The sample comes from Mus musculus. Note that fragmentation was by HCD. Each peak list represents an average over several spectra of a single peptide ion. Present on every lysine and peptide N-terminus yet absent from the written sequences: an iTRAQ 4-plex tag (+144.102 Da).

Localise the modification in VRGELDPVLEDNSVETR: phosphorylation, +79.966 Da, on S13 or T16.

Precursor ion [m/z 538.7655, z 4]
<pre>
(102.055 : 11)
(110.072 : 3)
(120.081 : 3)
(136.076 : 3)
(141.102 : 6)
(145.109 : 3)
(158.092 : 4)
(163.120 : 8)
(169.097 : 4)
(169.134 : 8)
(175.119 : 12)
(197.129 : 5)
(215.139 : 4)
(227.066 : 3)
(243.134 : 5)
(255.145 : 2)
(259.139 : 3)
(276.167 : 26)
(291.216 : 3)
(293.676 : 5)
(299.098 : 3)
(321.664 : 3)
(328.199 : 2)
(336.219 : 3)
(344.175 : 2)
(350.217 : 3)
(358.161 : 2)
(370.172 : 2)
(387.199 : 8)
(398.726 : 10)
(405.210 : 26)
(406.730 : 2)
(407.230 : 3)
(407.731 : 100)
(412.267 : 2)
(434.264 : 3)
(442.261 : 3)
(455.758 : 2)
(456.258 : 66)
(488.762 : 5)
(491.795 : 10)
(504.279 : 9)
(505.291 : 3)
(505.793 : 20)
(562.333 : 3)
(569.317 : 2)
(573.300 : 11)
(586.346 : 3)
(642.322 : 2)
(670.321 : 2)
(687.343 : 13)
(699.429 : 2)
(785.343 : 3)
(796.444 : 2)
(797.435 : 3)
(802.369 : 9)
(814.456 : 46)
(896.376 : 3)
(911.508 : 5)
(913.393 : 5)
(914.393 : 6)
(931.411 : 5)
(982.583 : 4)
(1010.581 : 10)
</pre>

Answer: S13 (VRGELDPVLEDNS[+79.9663]VETR). S13, not T16, is consistent with y2 at 276.167, y3 at 405.210 and y4 at 504.279.

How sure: confident
Annotated peaks: 175.12 is y1; 276.17 is y2; 405.21 is y3; 504.28 is y4; 586.35 is b4; 293.68 is b4++; 699.43 is b5; 350.22 is b5++; 814.46 is b6; 407.73 is b6++; 911.51 is b7; 456.26 is b7++; 1010.58 is b8; 505.79 is b8++; 562.33 is b9++; 158.09 is y1-NH3; 259.14 is y2-NH3; 387.20 is y3-H2O; 573.30 is y5-H3PO4; 687.34 is y6-H3PO4; 344.18 is y6-H3PO4++; 802.37 is y7-H3PO4; 931.41 is y8-H3PO4; 569.32 is b4-NH3; 796.44 is b6-H2O; 797.44 is b6-NH3; 398.73 is b6-H2O++; 982.58 is a8; 169.13 is internal-PV-CO; 197.13 is internal-PV; 215.14 is internal-EL-CO; 243.13 is internal-EL; 358.16 is internal-ELD; 102.06 is imm. E; 145.11 is cleaved tag; 505.29 is y4 iso1